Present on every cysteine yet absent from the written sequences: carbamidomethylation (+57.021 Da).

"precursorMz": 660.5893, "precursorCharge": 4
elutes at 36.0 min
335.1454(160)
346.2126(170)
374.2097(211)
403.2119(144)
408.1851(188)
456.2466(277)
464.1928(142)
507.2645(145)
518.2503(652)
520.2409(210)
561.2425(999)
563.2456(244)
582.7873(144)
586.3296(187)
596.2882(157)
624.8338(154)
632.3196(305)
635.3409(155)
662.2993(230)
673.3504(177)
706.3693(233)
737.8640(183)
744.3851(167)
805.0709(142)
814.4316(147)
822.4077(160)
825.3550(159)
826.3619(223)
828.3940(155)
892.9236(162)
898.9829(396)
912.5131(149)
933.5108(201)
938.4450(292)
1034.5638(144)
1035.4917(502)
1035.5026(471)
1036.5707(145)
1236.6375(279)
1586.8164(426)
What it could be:
1. EVGADVTSVKPGDHVIPLYTPECR: 0.90
Modifications: only the fixed ones | Theoretical neutral mass: 2638.3061 Da | Mass error: +8.3 ppm | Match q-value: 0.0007 | Source protein: S-(hydroxymethyl)glutathione dehydrogenase (BruAb1_0127, Q57FP2) | Residues: 70-93 | Protein's organism: Brucella abortus | Neutral mass: 2638.328 Da | Stretches of unproven order: E1-I16
Fragment annotation:
y2	335.1454
y3	464.1928
y4	561.2425
y5	662.2993
y6	825.3550
y7	938.4450
y8	1035.4917
y8(2+)	518.2503
b23(3+)	822.4077
b15-NH3(2+)	737.8640
b16-H2O	1586.8164
b18-H2O(2+)	898.9829
int(PLY)	374.2097

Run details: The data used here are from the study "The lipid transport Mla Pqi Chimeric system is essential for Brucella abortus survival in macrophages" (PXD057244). The sample material stems from Brucella abortus. Sample conditions: material: cell lysate; extract: Strep-tag affinity pull-down of MpcA (MagStrep XT beads). The protease here was trypsin. Note that the instrument was timsTOF Pro.